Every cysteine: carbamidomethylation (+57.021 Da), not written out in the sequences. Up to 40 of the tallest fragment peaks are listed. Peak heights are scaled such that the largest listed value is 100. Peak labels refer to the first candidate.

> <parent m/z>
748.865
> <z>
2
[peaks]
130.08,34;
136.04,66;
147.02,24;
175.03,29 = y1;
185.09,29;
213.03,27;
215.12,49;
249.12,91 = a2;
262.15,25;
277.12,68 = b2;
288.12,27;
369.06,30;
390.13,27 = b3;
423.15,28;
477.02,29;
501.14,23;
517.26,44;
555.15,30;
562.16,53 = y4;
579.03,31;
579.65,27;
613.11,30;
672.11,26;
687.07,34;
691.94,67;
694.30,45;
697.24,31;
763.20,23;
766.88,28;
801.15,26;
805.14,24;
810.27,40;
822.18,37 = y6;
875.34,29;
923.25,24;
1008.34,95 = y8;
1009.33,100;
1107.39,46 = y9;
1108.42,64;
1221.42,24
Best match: YLLVGEMELCNR
How sure: 0.99
Modified residues: only the fixed ones; Theoretical neutral mass: 1495.7163 Da; Bonds covered: 6 of 11; Protein: F420-0:Gamma-glutamyl ligase (Tery_4381, Q10WK3); Location: 53-64; Protein's organism: Trichodesmium erythraeum; Observed mass: 1495.715 Da; Stretches of unproven order: Y1-L2, G5-E6, M7-E8, L9-N11

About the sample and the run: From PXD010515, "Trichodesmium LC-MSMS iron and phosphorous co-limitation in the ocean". The sample under study is from Trichodesmium erythraeum IMS101. The sample was digested using trypsin. Source instrument: Orbitrap Fusion. The fragment scans are low resolution (about ±0.5 m/z).